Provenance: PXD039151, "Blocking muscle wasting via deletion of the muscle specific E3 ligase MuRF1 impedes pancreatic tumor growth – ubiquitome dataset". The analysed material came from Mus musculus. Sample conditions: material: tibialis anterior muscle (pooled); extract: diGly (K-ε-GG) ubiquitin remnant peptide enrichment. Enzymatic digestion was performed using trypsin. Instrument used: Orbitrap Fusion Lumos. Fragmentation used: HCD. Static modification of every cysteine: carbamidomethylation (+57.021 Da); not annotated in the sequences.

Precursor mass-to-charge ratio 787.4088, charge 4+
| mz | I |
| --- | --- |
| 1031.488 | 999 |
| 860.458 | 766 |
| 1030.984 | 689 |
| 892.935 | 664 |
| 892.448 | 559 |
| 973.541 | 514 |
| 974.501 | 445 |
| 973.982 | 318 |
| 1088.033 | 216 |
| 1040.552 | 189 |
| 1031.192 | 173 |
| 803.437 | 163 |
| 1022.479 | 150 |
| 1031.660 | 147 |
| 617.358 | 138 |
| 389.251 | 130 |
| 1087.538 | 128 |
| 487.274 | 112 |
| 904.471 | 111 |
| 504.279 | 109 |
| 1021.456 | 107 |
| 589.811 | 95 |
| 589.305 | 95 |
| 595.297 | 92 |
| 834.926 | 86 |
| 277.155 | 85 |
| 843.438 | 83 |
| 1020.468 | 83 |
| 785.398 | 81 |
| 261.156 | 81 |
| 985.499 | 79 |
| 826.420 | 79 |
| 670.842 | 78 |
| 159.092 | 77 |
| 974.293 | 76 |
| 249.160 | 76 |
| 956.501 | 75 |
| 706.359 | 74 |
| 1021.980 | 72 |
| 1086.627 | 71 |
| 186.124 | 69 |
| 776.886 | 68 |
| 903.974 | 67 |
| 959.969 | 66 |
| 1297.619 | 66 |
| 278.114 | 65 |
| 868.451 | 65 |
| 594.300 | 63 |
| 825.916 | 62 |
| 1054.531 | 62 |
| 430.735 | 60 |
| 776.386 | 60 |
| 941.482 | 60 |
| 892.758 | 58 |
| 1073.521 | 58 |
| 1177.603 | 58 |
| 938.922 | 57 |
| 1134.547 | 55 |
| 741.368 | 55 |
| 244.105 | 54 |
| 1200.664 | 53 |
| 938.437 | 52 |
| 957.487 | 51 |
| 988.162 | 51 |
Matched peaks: 159.09: imm. W, 186.12: b2, 244.11: int GW, 261.16: y2, 278.11: int YN, 389.25: y3, 430.74: y7++, 487.27: y8++, 504.28: y4, 589.31: b11++, 589.81: b11++ M+1, 594.30: b6, 595.30: b17+++, 617.36: y5, 670.84: b12++, 706.36: b13++, 741.37: b7, 776.39: b15-H2O++, 776.89: b15-NH3++, 785.40: b15++, 803.44: y6, 825.92: b16-H2O++, 826.42: b16-NH3++, 834.93: b16++, 843.44: y7-NH3, 860.46: y7, 868.45: y15++, 892.45: b17++, 903.97: y16++, 904.47: y16++ M+1, 941.48: b9, 973.54: y8, 973.98: b18++, 985.50: y17++, 1021.98: b19-H2O++, 1022.48: b19-NH3++, 1030.98: b19++, 1031.49: b19++ M+1, 1040.55: b10, 1086.63: y9, 1087.54: b20++, 1088.03: b20++ M+1, 1177.60: b11, 1200.66: y10
Likeliest peptide: GKAEAHFSLVHYAGTVDYNIIGWLDKNK [very high, 99%]
Calculated monoisotopic mass: 3145.5985 Da
Mass error: +2.4 ppm
Protein: Myosin-4 (Myh4, Q5SX39)
Neutral mass: 3145.606 Da
Residues whose order the peaks leave open: G1-K2, A3-H6, S8-L9, G14-T15, N27-K28